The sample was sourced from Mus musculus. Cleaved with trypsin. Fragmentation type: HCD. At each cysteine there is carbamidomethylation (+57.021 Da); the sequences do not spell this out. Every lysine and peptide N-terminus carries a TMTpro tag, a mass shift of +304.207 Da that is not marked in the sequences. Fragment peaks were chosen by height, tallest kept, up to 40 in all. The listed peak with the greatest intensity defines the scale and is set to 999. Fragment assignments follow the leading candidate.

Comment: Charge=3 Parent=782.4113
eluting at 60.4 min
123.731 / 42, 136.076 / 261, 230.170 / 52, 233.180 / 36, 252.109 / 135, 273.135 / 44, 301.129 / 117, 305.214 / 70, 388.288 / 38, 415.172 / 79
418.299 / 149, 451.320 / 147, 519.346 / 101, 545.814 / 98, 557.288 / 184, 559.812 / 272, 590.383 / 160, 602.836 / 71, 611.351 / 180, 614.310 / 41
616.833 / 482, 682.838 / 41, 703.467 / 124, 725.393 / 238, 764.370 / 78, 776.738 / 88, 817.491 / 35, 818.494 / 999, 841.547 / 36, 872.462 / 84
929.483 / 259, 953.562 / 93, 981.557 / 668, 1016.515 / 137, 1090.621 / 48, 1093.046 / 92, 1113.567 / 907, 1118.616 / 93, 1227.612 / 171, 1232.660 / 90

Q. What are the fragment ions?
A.
818.494  b5
1113.567  y7
981.557  b6
616.833  b8++
559.812  b7++
136.076  Imm-Y
929.483  y5
725.393  y3
557.288  y7++
611.351  y2
1227.612  y8
590.383  b3
418.299  b1
451.320  y1
1016.515  y6
252.109  int(HN)
703.467  b4
301.129  int(YH)
519.346  b2
953.562  a6
1118.616  b7
1232.660  b8
776.738  parent-NH3+++
872.462  y4
415.172  int(YHN)
764.370  y10++
305.214  intact tag
1090.621  a7
273.135  int(YH-CO)
614.310  y8++
682.838  y9++

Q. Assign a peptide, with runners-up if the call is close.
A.
* LTALDYHNPSGFNCK	0.99

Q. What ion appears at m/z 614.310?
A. The peak at m/z 614.310 is y8++: the last 8 residues (NPSGFNCK), charge 2+.

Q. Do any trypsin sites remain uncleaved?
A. Missed sites: 0.

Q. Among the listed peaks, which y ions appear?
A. y1, y2, y3, y4, y5, y6, y7, y8, y9 and y10.